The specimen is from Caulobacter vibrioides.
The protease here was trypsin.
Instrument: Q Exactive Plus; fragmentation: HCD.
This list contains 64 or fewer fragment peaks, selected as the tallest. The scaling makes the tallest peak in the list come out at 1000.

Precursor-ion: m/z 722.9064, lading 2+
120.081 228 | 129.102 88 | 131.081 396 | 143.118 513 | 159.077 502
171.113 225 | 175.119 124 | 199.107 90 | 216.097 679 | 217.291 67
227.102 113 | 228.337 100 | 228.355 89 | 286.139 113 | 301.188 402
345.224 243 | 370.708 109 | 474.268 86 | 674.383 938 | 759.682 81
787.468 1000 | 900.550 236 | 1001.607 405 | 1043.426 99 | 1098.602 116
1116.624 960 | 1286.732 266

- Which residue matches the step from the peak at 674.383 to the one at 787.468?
  For a gap of 113.085, the match is leucine or isoleucine (L/I), with residue mass 113.084.

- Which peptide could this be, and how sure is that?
  SAGIDTLISIEGLR [firm]

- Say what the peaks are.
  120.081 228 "?" | 129.102 88 "?" | 131.081 396 "a(2)" | 143.118 513 "internal GI-CO" | 159.077 502 "b(2)"
171.113 225 "internal GI" | 175.119 124 "y(1)" | 199.107 90 "?" | 216.097 679 "b(3)" | 217.291 67 "?"
227.102 113 "?" | 228.337 100 "?" | 228.355 89 "?" | 286.139 113 "internal GID" | 301.188 402 "?"
345.224 243 "y(3)" | 370.708 109 "?" | 474.268 86 "y(4)" | 674.383 938 "y(6)" | 759.682 81 "?"
787.468 1000 "y(7)" | 900.550 236 "y(8)" | 1001.607 405 "y(9)" | 1043.426 99 "?" | 1098.602 116 "y(10)-H2O"
1116.624 960 "y(10)" | 1286.732 266 "y(12)"